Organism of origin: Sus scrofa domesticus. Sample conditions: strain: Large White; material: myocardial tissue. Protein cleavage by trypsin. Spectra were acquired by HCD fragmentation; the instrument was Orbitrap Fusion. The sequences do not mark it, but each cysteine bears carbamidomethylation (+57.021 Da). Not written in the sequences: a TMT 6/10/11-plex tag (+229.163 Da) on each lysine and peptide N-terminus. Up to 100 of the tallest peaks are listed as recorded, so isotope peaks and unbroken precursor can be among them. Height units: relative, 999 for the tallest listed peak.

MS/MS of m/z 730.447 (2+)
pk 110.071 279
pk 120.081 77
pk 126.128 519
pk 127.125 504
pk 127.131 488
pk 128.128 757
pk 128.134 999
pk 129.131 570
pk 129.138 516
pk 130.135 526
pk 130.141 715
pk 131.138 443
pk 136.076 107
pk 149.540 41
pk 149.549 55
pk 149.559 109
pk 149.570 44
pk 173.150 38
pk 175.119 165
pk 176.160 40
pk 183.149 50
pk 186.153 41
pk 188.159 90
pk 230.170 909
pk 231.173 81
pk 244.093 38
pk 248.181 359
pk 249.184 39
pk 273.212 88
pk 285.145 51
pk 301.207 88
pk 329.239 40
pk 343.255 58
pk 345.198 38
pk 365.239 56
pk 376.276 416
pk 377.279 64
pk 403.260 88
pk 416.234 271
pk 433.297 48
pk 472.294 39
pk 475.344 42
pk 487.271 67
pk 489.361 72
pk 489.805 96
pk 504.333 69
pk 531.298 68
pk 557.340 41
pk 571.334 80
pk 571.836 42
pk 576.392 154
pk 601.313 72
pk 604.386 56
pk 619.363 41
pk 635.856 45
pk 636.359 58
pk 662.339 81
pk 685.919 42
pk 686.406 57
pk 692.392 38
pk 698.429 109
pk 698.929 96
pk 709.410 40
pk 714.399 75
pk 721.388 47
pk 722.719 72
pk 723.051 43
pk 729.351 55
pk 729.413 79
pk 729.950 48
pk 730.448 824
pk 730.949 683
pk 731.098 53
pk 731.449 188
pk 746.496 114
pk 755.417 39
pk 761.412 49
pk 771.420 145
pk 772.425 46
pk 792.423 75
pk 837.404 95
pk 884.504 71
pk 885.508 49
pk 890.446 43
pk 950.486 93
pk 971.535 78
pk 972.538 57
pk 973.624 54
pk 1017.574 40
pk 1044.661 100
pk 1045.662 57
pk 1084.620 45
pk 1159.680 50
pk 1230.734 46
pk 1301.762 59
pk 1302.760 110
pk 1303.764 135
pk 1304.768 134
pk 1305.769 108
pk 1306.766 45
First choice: ADAGGLGISIK
Confidence: almost certain, 99%
Could also be: none in contention
Modified residues: only the fixed ones
Theoretical neutral mass: 1458.8812 Da
Matched intensity: 72%
Cleavages seen: 9 of 10
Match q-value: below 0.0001
Observed mass: 1458.879 Da
Fragment assignments:
- 376.28: y1
- 489.36: y2
- 576.39: y3
- 746.50: y5
- 973.62: y8
- 1044.66: y9
- 1159.68: y10
- 301.21: b1
- 416.23: b2
- 487.27: b3
- 601.31: b5
- 714.40: b6
- 771.42: b7
- 884.50: b8
- 971.54: b9
- 1084.62: b10
- 365.24: y5-NH3(2+)
- 273.21: a1
- 686.41: a6
- 730.45: parent(2+)
- 244.09: int(DAG)
- 230.17: intact tag
- 126.13: reporter ion
- 127.13: reporter ion
- 127.13: reporter ion
- 128.13: reporter ion
- 128.13: reporter ion
- 129.13: reporter ion
- 129.14: reporter ion
- 130.14: reporter ion
- 130.14: reporter ion
- 131.14: reporter ion
- 231.17: intact tag 13C
- 377.28: y1 13C
- 730.95: parent(2+) 13C
- 731.45: parent(2+) 13C2
- 772.43: b7 13C
- 885.51: b8 13C
- 972.54: b9 13C
- 1045.66: y9 13C